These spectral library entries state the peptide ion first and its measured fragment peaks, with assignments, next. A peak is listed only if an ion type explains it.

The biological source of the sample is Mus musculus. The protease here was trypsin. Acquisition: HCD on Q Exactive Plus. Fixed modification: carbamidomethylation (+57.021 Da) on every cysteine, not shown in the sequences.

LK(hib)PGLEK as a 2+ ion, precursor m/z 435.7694
[102.055, 23][imm(E)] [129.103, 233][y_1-18] [130.087, 110][y_1-17] [147.113, 190][y_1] [258.146, 237][y_2-18] [268.166, 396][internal PGL] [272.162, 37][y_5^2] [276.156, 208][y_2]
[300.158, 48][internal GLE] [300.229, 102][a_2] [311.197, 93][b_2-17] [328.225, 111][b_2] [369.214, 191][internal K(hib)PG] [389.243, 133][y_3] [397.209, 396][internal PGLE] [428.250, 19][y_4-18]
[446.262, 210][y_4] [454.303, 20][a_4] [482.297, 29][b_4] [525.307, 93][y_5-18] [543.315, 1000][y_5] [757.452, 82][y_6]
Assignment confidence: strong

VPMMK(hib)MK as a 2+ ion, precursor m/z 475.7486
[104.053, 51][imm(M)] [129.103, 163][y_1-18] [130.087, 72][y_1-17] [147.113, 116][y_1] [169.134, 148][a_2] [197.129, 86][b_2] [201.106, 432][internal PM-28] [229.101, 284][internal PM]
[235.095, 23][internal MM-28] [260.144, 33][y_2-18] [263.089, 16][internal MM] [278.154, 231][y_2] [318.185, 58][internal MK(hib)-28] [328.171, 29][b_3] [346.180, 284][internal MK(hib)] [360.142, 126][internal PMM]
[426.214, 555][y_6^2] [459.210, 39][b_4] [492.286, 380][y_3] [574.274, 182][internal PMMK(hib)] [605.318, 32][y_4-18] [608.266, 21][internal MMK(hib)M] [623.328, 746][y_4] [705.312, 43][internal PMMK(hib)M]
[754.369, 1000][y_5] [851.422, 310][y_6]
Assignment confidence: strong

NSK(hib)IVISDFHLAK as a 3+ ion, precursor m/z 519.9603
[110.072, 403][imm(H)] [120.081, 173][imm(F)] [129.103, 167][y_1-18] [130.087, 138][y_1-17] [147.113, 200][y_1] [174.088, 244][a_2] [185.165, 699][internal IV-28] [202.083, 118][b_2]
[213.160, 271][internal IV] [218.150, 157][y_2] [223.157, 77][internal HL-28] [251.152, 216][internal HL] [284.162, 90][internal SK(hib)-18] [285.135, 162][internal FH] [300.228, 383][internal K(hib)I-28] [302.172, 239][internal SK(hib)]
[308.184, 100][y_5^2] [328.225, 107][internal K(hib)I] [331.235, 186][y_3] [398.206, 425][b_3-18] [400.159, 137][internal DFH] [409.216, 103][y_7^2] [415.258, 119][internal SK(hib)I] [416.214, 812][b_3]
[427.293, 82][internal K(hib)IV] [465.757, 77][y_8^2] [468.294, 257][y_4] [487.195, 383][internal SDFH] [511.291, 88][b_4-18] [529.299, 239][b_4] [536.794, 95][b_9-18^2] [615.364, 293][y_5]
[713.365, 176][y_6-17] [730.391, 206][y_6] [817.423, 1000][y_7] [930.508, 478][y_8] [1029.580, 209][y_9]
Assignment confidence: strong

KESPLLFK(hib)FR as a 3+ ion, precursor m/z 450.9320
[120.081, 977][imm(F)] [157.097, 52][internal SP-28] [158.093, 62][y_1-17] [175.119, 327][y_1] [183.149, 54][internal PL-28] [185.093, 91][internal SP] [211.144, 93][internal PL] [240.135, 81][b_2-18]
[258.145, 135][b_2] [280.167, 63][internal SPL-18] [298.177, 92][internal SPL] [305.162, 132][y_2-17] [322.188, 383][y_2] [324.230, 42][internal PLL] [327.168, 72][b_3-18] [328.152, 43][b_3-17]
[334.214, 119][internal FK(hib)-28] [342.198, 38][y_4^2] [345.178, 246][b_3] [362.208, 101][internal FK(hib)] [424.219, 59][b_4-18] [427.219, 32][internal ESPL] [442.231, 203][b_4] [518.313, 55][y_3-18]
[519.296, 87][y_3-17] [527.321, 107][a_5] [536.321, 598][y_3] [555.316, 305][b_5] [640.404, 52][a_6] [650.390, 28][b_6-18] [665.378, 43][y_4-18] [666.369, 49][y_4-17]
[668.398, 76][b_6] [683.390, 1000][y_4] [796.476, 383][y_5]
Assignment confidence: strong

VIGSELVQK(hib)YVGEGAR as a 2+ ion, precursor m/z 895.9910
[127.050, 81][internal GS-18] [136.076, 118][imm(Y)] [145.061, 111][internal GS] [175.119, 310][y_1] [185.165, 1000][a_2] [213.160, 466][b_2] [214.161, 145][b_2 iso1] [217.083, 161][internal SE]
[243.134, 79][internal EL] [256.092, 310][internal GSE-18] [270.181, 171][b_3] [274.104, 238][internal GSE] [303.178, 503][y_3] [343.199, 193][internal QK(hib)] [378.204, 72][internal K(hib)Y] [387.189, 373][internal IGSE]
[432.220, 121][y_4] [458.264, 156][a_5] [468.246, 215][b_5-18] [472.217, 93][y_5-17] [486.254, 275][b_5] [489.241, 713][y_5] [581.324, 95][b_6-18] [588.312, 367][y_6]
[751.377, 698][y_7] [965.516, 557][y_8] [1075.542, 145][y_9-18] [1076.553, 313][y_9-17] [1093.569, 897][y_9] [1192.640, 487][y_10] [1305.725, 224][y_11] [1578.827, 174][y_14]
Assignment confidence: strong

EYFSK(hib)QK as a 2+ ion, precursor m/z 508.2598
[102.056, 25][a_1] [120.081, 1000][imm(F)] [129.103, 91][y_1-18] [130.086, 50][y_1-17] [136.076, 417][imm(Y)] [147.113, 76][y_1] [207.114, 68][internal FS-28] [235.108, 32][internal FS]
[257.161, 134][y_2-18] [258.145, 225][y_2-17] [265.119, 539][a_2] [274.178, 24][internal SK(hib)-28] [275.103, 48][b_2-18] [275.172, 176][y_2] [284.163, 49][internal SK(hib)-18] [293.114, 50][b_2]
[302.172, 127][internal SK(hib)] [343.198, 76][internal K(hib)Q] [362.206, 30][y_5^2] [430.231, 48][internal SK(hib)Q] [431.230, 123][internal FSK(hib)-18] [449.241, 46][internal FSK(hib)] [471.294, 20][y_3-18] [489.305, 193][y_3]
[558.327, 88][y_4-18] [559.312, 90][y_4-17] [576.337, 561][y_4] [705.396, 66][y_5-18] [706.384, 49][y_5-17] [723.407, 418][y_5] [886.466, 24][y_6]
Assignment confidence: strong